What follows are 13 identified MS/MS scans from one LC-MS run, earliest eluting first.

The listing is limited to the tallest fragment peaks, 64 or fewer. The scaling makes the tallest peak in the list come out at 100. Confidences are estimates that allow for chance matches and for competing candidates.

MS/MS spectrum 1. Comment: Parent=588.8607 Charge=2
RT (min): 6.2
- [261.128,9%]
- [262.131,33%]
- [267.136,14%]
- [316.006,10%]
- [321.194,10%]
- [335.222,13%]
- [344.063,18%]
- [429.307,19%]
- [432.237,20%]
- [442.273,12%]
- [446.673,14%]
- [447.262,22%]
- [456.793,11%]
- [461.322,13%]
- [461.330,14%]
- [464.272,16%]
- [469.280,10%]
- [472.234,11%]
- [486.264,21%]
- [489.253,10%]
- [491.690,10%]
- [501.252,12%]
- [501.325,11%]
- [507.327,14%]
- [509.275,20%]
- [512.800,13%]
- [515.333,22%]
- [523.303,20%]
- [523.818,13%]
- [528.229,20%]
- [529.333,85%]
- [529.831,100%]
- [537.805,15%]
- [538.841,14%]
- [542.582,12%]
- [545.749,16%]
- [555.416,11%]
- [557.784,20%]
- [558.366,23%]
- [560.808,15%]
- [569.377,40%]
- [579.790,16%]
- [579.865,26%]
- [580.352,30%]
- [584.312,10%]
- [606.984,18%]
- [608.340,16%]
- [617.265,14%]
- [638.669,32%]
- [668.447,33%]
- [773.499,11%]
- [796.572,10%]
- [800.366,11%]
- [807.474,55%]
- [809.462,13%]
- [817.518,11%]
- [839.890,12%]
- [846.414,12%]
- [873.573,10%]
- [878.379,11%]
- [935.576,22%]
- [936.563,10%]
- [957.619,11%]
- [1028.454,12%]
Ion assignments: y2+ +FT 267.136; y4+ +KN 509.275; y5+ +V 608.340; y7+ +KA 807.474; y8+ +K 935.576; b5+ 569.377; b6+ +V 668.447; b9++ +KNF 529.333; y9-H2O++ 523.303; p-H2O++ 579.865; p-NH3++ 580.352; b9++ M+1 529.831
Hits:
- IQKKAVKNFT [near certain, 99%]

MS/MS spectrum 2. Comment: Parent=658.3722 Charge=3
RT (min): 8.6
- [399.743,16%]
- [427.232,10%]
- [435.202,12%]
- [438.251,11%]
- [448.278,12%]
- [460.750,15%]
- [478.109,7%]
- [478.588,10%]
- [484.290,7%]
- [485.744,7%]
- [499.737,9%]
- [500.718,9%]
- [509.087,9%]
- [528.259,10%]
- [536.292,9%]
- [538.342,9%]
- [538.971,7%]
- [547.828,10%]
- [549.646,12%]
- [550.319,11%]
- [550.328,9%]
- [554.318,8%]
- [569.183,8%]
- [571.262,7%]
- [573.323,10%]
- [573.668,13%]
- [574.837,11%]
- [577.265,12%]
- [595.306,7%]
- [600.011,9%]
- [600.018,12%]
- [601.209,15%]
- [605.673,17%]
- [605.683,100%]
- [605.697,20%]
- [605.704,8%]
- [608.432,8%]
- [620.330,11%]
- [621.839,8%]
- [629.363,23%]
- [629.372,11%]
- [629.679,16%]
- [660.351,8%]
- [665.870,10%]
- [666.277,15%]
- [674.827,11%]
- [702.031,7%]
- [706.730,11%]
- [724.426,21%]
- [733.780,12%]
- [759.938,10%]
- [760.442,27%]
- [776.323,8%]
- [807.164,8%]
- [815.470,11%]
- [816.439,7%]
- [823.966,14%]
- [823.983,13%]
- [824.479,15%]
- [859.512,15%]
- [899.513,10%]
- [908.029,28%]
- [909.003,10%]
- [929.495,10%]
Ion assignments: y8++ 399.743; y9++ +P 448.278; y11++ +QA 547.828; y15++ 724.426; y16++ +A 759.938; y17++ +Q 823.966; y19++ +PA 908.029; y19+++ 605.683; y20+++ +A 629.363; y17-NH3++ 815.470; y19-NH3++ 899.513
Hits:
- SAPAQAPKGAQAPKGAQAPVK [very likely, 90%]

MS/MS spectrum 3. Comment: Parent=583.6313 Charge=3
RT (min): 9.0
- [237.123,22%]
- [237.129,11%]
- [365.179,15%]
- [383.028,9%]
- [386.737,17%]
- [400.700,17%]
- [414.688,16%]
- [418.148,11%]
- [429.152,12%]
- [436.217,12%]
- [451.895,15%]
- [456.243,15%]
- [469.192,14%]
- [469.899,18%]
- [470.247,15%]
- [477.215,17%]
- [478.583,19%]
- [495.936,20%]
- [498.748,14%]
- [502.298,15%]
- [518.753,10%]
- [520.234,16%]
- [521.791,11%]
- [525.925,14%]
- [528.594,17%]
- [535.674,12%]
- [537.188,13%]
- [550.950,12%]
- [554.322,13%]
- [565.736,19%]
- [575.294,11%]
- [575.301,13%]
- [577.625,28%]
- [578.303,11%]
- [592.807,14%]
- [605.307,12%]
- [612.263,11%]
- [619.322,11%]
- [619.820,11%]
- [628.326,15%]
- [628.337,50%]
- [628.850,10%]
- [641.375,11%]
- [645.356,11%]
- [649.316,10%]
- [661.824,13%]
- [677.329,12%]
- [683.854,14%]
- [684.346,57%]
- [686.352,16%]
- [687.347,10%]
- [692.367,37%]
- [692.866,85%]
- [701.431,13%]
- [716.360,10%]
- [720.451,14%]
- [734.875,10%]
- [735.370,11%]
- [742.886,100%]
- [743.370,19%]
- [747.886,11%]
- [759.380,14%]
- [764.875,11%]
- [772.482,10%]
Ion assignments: y5+ 502.298; y7+ +AK 701.431; y8+ +A 772.482; y8++ 386.737; y12++ 592.807; y13++ +A 628.337; y14++ +Q 692.367; y15++ +T 742.886; y13-H2O++ 619.322; y13-NH3++ 619.820; y14-NH3++ 683.854; b8-H2O++ 414.688; b15-H2O++ 743.370; a2+ 237.123; p-H2O+++ 577.625
Hits:
- TYTQAGSHMAAKGKANL [very likely, 90%]

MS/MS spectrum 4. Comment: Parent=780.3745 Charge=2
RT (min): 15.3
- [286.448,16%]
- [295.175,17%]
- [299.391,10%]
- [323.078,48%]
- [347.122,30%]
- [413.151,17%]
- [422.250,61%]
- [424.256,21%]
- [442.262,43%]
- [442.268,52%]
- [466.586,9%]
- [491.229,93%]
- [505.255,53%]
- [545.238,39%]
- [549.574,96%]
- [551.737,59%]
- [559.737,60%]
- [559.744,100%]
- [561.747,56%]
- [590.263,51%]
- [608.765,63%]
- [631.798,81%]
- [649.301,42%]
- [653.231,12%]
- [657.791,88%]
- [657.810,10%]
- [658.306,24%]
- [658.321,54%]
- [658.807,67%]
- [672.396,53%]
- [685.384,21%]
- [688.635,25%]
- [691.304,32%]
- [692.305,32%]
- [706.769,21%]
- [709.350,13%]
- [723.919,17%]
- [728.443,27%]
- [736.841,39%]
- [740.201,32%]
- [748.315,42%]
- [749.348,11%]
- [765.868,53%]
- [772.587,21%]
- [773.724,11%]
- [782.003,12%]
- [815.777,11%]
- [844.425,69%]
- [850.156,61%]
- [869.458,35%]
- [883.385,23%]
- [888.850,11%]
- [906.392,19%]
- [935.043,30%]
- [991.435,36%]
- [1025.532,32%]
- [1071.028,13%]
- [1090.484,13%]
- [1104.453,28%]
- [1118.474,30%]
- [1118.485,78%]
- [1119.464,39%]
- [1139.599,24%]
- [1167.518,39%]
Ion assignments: y4+ 442.268; y8+ 869.458; y10+ +NR 1139.599; b6+ 691.304; b7+ +G 748.315; b10+ +QNQ 1118.485; b10++ 559.744; b12++ +PV 657.810; y4-H2O+ 424.256; b12-NH3++ 649.301
Hits:
- MSMANRGQNQPVLN [very likely, 90%]

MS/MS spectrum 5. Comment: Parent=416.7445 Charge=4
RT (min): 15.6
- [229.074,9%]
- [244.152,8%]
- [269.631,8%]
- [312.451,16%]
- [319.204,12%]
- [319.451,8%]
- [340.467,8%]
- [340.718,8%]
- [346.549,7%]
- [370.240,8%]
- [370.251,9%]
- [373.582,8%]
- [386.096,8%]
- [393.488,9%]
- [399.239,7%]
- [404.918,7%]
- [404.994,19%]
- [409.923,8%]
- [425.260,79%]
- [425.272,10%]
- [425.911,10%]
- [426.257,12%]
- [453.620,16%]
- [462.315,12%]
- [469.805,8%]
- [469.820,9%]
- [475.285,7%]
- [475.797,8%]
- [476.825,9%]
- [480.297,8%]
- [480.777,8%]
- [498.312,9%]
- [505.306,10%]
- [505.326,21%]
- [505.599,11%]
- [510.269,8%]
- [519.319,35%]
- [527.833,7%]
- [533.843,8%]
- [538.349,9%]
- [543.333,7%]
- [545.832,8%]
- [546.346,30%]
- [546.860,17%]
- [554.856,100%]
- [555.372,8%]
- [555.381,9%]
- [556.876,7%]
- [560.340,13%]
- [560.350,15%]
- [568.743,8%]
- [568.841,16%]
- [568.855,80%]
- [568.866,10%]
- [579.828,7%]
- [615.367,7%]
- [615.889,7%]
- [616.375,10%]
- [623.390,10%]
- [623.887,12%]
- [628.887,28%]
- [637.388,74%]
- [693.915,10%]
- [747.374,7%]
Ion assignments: b3+ +ERL 399.239; b9++ 519.319; b9+++ 346.549; b10++ +V 568.855; b11++ +H 637.388; b11+++ 425.260; b12++ +L 693.915; b8-NH3++ 475.285; b10-NH3++ 560.340
Hits:
- ERLIRRAAAVHLMQ [very likely, 90%]

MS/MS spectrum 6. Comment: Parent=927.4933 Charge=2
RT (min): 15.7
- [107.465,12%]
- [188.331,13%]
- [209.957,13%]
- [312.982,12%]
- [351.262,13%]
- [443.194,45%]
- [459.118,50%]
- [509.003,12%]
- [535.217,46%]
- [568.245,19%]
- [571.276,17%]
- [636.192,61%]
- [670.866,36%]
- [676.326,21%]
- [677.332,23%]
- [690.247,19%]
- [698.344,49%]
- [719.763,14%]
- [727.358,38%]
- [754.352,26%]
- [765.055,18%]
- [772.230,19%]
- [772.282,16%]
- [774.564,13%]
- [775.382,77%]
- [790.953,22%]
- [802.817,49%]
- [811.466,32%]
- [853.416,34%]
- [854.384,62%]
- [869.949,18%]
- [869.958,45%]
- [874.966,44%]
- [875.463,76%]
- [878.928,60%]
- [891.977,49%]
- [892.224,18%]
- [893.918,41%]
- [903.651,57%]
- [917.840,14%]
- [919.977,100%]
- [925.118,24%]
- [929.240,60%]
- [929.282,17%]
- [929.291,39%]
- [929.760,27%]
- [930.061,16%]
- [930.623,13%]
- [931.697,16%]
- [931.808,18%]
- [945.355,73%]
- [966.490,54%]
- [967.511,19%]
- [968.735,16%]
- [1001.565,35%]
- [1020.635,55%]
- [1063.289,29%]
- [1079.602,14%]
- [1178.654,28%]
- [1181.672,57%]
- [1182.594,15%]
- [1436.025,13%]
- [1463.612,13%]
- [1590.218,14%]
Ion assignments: y6+ 676.326; y7+ +V 775.382; y9+ +LL 1001.565; b8+ 754.352; b9+ +V 853.416; b10+ +L 966.490; b11+ +L 1079.602; b12+ +V 1178.654; b17++ 874.966; b17++ M+1 875.463
Hits:
- VSSGGQHTVLLVKDQAQS [very likely, 90%]

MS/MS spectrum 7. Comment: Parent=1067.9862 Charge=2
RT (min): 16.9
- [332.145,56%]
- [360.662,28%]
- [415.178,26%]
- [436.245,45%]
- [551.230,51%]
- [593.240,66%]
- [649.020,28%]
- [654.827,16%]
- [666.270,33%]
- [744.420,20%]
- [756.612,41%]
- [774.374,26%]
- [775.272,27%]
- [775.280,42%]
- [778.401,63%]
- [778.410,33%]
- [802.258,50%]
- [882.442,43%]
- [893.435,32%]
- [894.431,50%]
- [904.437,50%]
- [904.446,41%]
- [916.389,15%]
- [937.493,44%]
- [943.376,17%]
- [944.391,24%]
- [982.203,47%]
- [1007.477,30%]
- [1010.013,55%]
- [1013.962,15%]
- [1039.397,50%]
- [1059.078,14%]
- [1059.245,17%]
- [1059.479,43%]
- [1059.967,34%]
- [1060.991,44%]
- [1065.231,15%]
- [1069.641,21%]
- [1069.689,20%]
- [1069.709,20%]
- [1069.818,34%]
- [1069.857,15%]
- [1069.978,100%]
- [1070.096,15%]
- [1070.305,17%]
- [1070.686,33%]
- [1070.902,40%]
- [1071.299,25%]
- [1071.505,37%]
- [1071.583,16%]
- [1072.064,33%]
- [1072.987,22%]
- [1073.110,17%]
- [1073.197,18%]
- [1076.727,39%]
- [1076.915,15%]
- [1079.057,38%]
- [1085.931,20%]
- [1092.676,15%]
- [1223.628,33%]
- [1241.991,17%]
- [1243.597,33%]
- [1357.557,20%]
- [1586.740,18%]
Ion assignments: y6+ 778.410; y7+ +D 893.435; y8+ +N 1007.477; b4+ 551.230; b5+ +D 666.270; b7+ +NY 943.376; b11+ 1357.557; p-NH3++ 1059.479
Hits:
- [Acetyl]-AHYHDNYGKNDEVEFVR [very likely, 90%]

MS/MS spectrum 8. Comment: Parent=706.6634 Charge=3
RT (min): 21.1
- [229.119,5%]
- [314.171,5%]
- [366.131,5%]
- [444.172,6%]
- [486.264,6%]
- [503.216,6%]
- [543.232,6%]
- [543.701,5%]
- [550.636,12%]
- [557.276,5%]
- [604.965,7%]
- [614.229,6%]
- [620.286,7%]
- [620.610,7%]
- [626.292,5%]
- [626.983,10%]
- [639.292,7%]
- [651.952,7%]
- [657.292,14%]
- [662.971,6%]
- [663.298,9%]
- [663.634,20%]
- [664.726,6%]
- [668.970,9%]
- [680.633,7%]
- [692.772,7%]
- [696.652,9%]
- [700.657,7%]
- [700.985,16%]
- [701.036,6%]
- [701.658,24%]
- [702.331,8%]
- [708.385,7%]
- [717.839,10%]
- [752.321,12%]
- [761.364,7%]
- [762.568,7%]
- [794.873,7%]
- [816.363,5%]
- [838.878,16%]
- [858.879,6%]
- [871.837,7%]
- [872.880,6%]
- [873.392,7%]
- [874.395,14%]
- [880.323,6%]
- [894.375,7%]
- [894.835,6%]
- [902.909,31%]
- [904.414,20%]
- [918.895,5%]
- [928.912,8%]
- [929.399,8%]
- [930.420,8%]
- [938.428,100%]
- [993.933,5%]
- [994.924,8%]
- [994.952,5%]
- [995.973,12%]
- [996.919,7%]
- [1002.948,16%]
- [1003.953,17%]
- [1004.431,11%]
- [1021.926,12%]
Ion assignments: y6+ 761.364; y8++ +ED 503.216; y14++ 838.878; y15++ +A 874.395; y16++ +G 902.909; y17++ +A 938.428; y18++ +E 1002.948; y18+++ 668.970; b3+ +IEA 314.171; b11++ 557.276; b16++ 872.880; b18++ +KN 993.933; y2-NH3+ 229.119; p-H2O+++ 700.657; p-NH3+++ 700.985
Hits:
- IEAGAEDVKEAEDEEEKNL [near certain, 99%]

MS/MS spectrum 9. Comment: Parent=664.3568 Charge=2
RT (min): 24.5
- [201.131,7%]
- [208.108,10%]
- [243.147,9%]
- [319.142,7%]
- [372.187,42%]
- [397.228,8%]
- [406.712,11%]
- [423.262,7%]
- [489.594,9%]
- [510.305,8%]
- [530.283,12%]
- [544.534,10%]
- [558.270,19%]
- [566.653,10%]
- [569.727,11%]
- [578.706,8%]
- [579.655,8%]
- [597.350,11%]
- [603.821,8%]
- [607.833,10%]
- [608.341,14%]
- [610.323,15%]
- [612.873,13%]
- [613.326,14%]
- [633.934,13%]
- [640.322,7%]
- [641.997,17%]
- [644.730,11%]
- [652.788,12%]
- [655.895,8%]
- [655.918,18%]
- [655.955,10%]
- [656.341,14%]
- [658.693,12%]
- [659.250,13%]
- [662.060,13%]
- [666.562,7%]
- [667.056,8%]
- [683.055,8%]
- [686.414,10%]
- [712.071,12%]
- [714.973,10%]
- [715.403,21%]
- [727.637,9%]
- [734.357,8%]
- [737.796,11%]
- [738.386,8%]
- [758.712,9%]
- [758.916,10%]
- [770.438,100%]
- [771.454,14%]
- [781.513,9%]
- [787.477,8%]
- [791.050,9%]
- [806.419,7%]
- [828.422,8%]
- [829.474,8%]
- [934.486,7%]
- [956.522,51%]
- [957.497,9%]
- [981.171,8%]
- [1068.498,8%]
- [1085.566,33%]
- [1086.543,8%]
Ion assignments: y7+ 770.438; y8+ +W 956.522; y9+ +E 1085.566; b2+ +NK 243.147; b3+ +E 372.187; b4+ +W 558.270; b9+ 1068.498
Hits:
- NKEWPANLDLK [very likely, 90%]

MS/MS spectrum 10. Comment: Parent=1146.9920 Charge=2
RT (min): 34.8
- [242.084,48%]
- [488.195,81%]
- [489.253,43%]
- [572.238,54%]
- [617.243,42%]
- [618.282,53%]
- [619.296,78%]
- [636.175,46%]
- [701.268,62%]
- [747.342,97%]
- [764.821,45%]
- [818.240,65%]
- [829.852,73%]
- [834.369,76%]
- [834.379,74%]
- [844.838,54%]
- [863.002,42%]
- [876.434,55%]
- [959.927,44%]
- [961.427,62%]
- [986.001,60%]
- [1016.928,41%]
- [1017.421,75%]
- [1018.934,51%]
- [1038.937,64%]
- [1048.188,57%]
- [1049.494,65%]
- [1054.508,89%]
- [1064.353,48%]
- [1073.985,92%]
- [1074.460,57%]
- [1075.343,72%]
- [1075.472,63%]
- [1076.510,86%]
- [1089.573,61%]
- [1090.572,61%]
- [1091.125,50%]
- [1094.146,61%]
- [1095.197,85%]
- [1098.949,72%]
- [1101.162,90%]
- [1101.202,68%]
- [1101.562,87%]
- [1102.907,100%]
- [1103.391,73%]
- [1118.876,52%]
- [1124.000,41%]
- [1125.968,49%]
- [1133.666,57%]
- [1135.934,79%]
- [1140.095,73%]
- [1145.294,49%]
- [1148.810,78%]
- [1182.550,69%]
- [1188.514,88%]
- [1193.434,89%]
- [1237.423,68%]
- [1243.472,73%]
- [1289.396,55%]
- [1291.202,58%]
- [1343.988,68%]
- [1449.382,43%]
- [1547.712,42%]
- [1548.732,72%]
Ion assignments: y4+ 489.253; y6+ +EE 747.342; y7+ +S 834.369; y13+ 1547.712; b5+ 488.195; b6+ +E 617.243; b18++ 1016.928; b14-H2O++ 764.821; b18++ M+1 1017.421
Hits:
- DAAETEEAEEDRISEELDLE [very likely, 90%]

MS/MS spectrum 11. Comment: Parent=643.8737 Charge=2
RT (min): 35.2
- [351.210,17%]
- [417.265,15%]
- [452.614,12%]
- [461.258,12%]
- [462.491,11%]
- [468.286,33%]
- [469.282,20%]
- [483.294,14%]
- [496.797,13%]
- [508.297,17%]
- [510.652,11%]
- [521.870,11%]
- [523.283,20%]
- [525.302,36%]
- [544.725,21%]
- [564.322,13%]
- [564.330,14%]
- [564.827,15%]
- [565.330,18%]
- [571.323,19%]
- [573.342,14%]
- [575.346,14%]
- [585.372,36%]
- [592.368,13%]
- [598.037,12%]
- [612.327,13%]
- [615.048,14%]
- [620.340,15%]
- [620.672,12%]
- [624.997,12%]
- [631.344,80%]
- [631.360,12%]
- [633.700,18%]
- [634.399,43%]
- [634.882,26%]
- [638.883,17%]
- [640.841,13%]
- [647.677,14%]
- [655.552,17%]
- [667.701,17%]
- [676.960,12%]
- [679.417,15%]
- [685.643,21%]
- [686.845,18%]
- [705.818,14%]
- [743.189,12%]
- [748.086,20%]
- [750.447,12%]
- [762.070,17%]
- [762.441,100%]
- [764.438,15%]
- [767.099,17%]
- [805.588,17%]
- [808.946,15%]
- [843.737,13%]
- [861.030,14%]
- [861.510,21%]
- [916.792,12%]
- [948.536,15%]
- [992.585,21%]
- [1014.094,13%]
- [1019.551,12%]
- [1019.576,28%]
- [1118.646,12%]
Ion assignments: y6+ 762.441; y7+ +V 861.510; y8+ +S 948.536; y9+ +A 1019.576; y10+ +V 1118.646; b6+ 525.302; b8+ +PK 750.447; b10+ +EL 992.585; b10++ 496.797; internal PKELY 631.344
Hits:
- PAVASVPKELYL [near certain, 99%]

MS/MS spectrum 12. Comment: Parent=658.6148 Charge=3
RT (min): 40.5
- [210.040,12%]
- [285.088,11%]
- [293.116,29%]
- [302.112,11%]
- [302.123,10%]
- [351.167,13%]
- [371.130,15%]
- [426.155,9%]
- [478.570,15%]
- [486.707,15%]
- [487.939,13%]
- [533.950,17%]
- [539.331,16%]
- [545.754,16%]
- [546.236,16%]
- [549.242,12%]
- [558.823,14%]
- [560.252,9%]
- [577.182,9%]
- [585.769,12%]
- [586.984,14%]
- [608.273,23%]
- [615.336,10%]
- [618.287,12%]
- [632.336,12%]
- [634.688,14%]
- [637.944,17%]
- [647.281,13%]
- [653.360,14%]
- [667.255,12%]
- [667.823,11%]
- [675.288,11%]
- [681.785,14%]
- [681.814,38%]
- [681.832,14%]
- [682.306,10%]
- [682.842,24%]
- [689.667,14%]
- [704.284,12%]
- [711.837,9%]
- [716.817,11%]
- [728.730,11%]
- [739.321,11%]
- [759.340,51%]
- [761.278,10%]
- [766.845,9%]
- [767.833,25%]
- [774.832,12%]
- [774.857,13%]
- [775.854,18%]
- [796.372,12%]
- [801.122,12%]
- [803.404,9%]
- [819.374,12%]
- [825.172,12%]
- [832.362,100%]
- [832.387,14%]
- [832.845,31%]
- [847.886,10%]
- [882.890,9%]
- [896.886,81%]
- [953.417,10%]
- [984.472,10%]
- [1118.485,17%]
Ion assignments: y3+ +DEY 426.155; b7+ 759.340; b10+ +PDF 1118.485; b11++ +P 608.273; b12++ +F 681.814; b13++ +W 774.857; b14++ +D 832.362; b15++ +E 896.886; y2-H2O+ 293.116; b9-H2O+ 953.417; internal PFWD 546.236
Hits:
- GSSFKDHPDFPFWDEY [very likely, 90%]

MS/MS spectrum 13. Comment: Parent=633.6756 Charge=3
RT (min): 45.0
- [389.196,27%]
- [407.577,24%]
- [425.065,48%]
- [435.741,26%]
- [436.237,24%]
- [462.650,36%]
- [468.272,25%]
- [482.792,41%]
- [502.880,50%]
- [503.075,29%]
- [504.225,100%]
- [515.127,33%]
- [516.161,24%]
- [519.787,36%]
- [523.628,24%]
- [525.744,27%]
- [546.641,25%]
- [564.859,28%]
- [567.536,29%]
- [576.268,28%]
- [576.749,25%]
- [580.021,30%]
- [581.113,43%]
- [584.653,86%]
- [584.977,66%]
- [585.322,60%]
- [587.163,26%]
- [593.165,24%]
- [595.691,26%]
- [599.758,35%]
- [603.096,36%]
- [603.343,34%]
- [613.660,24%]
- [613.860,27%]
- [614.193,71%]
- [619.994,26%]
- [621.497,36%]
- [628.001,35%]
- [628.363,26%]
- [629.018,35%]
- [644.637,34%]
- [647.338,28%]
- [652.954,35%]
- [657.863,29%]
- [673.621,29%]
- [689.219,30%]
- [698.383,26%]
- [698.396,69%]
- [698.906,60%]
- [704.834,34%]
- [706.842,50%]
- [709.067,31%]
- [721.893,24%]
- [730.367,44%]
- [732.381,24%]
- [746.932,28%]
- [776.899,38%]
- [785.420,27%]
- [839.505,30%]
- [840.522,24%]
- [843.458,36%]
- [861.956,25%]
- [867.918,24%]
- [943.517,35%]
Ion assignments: y5+ 730.367; y6+ +L 843.458; y11++ 698.396; b3+ +RTM 389.196; b4+ +D 504.225; b7++ +IPR 435.741; b10++ +SVL 585.322; b9-H2O++ 519.787; b13-NH3++ 785.420; p-NH3+++ 628.001
Hits:
- RTMDIPRSVLNFRFF [very likely, 90%]

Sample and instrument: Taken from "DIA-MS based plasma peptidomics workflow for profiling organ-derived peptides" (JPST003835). Species sampled: Mus musculus. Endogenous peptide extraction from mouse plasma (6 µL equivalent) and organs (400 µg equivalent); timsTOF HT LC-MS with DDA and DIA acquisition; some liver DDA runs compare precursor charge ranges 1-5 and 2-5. Recorded for this sample: material: liver; extract: endogenous peptide extract. There was no protease digestion in this experiment. Analysis was carried out on timsTOF HT.